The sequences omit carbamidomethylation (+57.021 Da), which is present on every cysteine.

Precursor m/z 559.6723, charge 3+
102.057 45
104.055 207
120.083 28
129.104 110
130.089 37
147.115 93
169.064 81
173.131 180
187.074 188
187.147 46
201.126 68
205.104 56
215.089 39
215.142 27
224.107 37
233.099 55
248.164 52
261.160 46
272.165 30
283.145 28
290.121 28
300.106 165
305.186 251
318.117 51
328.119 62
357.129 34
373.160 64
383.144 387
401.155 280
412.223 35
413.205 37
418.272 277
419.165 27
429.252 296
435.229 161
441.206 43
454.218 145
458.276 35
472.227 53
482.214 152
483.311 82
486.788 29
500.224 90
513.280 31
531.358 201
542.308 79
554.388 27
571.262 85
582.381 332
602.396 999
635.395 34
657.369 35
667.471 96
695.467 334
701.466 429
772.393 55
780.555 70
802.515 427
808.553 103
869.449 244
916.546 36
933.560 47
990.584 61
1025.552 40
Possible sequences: {"RGVAVVIIPDDIPANK": "secure, 99%"}
PTMs: none
Molecular formula: C75H129N21O22
Calculated mass: 1675.9621 Da
Share of listed intensity explained: 29%
Cleavages seen: 9 of 15
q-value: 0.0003
Precursor neutral mass: 1675.995 Da
Residues the ladder does not order: R1-V5, D11-I12, P13-A14
Fragment matches: 129.104 y1-H2O, 130.089 y1-NH3, 147.115 y1, 261.160 y2, 283.145 internal PAN, 328.119 internal PDD, 412.223 y4-NH3, 429.252 y4, 435.229 y8++, 441.206 internal IPDD, 483.311 b5, 554.388 a6, 582.381 b6, 657.369 y6, 667.471 a7, 695.467 b7, 772.393 y7, 780.555 a8, 808.553 b8, 869.449 y8
Likely co-fragmented peptide: EGMTVAILGTK [z=2] - 187.074 b2, 248.164 y2, 305.186 y3, 318.117 b3, 418.272 y4, 419.165 b4, 531.358 y5, 602.396 y6, 701.466 y7, 802.515 y8, 933.560 y9, 990.584 y10

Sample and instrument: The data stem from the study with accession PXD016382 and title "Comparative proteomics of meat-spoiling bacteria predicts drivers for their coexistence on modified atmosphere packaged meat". The sample: material: bacterial cells; medium: meat simulation medium; time: exponential growth phase. The protein sample was treated with trypsin for digestion. Instrument used: Q Exactive HF-X. Fragmentation used: HCD.